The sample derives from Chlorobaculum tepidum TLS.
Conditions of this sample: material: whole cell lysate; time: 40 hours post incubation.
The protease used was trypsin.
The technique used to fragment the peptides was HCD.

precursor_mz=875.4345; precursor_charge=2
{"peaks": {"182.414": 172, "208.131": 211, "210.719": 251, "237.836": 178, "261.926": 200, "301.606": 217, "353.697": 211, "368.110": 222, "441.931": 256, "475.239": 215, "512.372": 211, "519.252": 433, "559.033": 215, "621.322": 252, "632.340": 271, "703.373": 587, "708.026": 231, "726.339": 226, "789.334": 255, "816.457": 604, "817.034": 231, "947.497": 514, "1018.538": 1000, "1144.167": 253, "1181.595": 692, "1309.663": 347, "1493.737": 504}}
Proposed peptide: AANPSQYAMIAISEGAR, firm
Mass error: +1.6 ppm | Matched intensity: 55% | Bonds covered: 9 of 16 | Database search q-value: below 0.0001 | Protein match: Phosphofructokinase (pfk-2, Q8KFS2) | Location: 244-260
Fragment matches:
ion	m/z
y5	519.25
y6	632.34
y7	703.37
y8	816.46
y9	947.50
y10	1018.54
y11	1181.60
y12	1309.66
y14	1493.74